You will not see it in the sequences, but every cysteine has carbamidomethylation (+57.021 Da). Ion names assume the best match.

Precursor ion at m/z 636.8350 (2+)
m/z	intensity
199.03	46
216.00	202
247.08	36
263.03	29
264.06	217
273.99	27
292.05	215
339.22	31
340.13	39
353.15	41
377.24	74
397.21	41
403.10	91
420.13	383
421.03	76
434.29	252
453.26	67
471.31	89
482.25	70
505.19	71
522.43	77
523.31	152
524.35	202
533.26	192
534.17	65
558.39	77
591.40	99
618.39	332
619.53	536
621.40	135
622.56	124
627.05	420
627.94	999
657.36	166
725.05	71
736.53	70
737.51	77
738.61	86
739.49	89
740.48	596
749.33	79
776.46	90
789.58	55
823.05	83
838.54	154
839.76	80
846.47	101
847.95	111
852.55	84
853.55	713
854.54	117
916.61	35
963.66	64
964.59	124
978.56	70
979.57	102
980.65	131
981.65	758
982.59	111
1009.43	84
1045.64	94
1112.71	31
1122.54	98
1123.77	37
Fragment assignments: 377.24 -> y3 +ILK[+4.0251] | 524.35 -> y4 +F | 740.48 -> y6 +TD | 853.55 -> y7 +L | 981.65 -> y8 +Q | 1112.71 -> y9 +M | 292.05 -> b2 +CM | 420.13 -> b3 +Q | 533.26 -> b4 +L | 749.33 -> b6 +TD | 1009.43 -> b8 +FI | 1122.54 -> b9 +L | 621.40 -> y5-H2O | 963.66 -> y8-H2O | 964.59 -> y8-NH3 | 482.25 -> y8-H2O++ | 273.99 -> b2-H2O | 403.10 -> b3-NH3 | 264.06 -> a2 | 505.19 -> a4 | 627.94 -> parent-H2O++ | 421.03 -> b3 iso1 | 534.17 -> b4 iso1 | 854.54 -> y7 iso1 | 982.59 -> y8 iso1
Proposed peptide: CMQLTDFILK[+4.0251]
How sure: 99%
Formula: C56H89[2H]4N13O16S2
Theoretical neutral mass: 1271.6556 Da
Error: -0.1 ppm
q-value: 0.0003
Protein match: Large ribosomal subunit protein eL14 (RPL14, P50914)
Protein positions: 54-63
Species: Homo sapiens
Measured neutral mass: 1271.655 Da

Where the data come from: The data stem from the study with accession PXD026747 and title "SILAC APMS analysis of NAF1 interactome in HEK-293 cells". Taxonomy: Homo sapiens. SILAC (light/medium/heavy) GFP-Trap IP, SDS-PAGE, ten gel slices, in-gel trypsin digestion, nanoLC on LTQ Orbitrap Elite, CID in ion trap. Recorded for this sample: strain: Flp-In T-REx 293; material: cells; time: 3 h induction. enzyme=trypsin. Run on LTQ Orbitrap Elite. Fragment masses are of low resolution, good to about 0.5 m/z.